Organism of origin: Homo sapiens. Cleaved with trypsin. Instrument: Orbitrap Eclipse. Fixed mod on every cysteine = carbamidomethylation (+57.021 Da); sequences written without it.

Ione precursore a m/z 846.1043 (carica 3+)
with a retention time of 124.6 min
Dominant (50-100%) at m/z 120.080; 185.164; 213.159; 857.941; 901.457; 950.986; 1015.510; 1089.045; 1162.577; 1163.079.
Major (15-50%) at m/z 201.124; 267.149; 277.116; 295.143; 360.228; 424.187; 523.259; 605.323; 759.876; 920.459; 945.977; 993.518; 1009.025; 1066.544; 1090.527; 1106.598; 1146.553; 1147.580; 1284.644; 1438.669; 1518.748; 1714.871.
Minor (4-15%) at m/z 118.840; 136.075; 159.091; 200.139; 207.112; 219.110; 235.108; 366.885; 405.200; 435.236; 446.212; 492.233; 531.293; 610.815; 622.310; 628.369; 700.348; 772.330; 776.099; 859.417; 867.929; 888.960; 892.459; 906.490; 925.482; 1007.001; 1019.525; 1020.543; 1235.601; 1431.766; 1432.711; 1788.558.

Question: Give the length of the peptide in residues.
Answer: 22 residues in total.

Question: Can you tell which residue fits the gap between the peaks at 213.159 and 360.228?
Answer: The observed gap, 147.069, agrees with the residue mass of phenylalanine (F), 147.068.

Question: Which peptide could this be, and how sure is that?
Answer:
1. LVFFEVSPVSFHQVSEVLSEEK: 0.99

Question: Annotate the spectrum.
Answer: 405.200 -> y_3 | 492.233 -> y_4 | 605.323 -> y_5 | 920.459 -> y_8 | 1019.525 -> y_9 | 1147.580 -> y_10 | 1284.644 -> y_11 | 1518.748 -> y_13 | 759.876 -> y_13^2 | 1714.871 -> y_15 | 857.941 -> y_15^2 | 901.457 -> y_16^2 | 950.986 -> y_17^2 | 1015.510 -> y_18^2 | 1089.045 -> y_19^2 | 1162.577 -> y_20^2 | 213.159 -> b_2 | 360.228 -> b_3 | 1066.544 -> b_19^2 | 892.459 -> y_16-H2O^2 | 1007.001 -> y_18-NH3^2 | 185.164 -> a_2 | 201.124 -> int. LS | 207.112 -> int. SF-CO | 235.108 -> int. SF | 267.149 -> int. FF-CO | 277.116 -> int. FE | 295.143 -> int. FF | 424.187 -> int. FFE | 523.259 -> int. VFFE | 120.080 -> Imm-F | 1163.079 -> y_20^2 iso1

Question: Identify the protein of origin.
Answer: Prolyl 3-hydroxylase OGFOD1 (OGFOD1, Q8N543), residues 207 to 228.